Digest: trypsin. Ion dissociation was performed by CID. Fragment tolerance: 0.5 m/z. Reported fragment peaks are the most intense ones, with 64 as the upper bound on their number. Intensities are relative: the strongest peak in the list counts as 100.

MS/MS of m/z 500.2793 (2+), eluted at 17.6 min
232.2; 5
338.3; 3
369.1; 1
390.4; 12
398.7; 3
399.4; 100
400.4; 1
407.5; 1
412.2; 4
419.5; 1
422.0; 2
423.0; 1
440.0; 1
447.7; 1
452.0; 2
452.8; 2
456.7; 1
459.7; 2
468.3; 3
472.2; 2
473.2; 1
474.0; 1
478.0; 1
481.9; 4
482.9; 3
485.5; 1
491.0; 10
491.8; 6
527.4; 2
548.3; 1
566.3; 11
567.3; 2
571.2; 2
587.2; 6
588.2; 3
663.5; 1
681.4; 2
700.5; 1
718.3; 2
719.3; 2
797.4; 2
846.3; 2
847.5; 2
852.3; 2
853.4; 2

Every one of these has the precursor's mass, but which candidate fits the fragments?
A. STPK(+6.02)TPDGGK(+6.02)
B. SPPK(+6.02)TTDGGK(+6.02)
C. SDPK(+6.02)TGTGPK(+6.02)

Option C: SDPK(+6.02)TGTGPK(+6.02). Matched b and y ions: 2 for A, 4 for B and 6 for C.

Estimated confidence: 0.99
Annotated peaks:
566.3,y6
797.4,y8
399.4,y8++
847.5,b9
232.2,y2-H2O
390.4,y8-H2O++ or y4-H2O
491.0,prec-H2O++
567.3,y6 isotope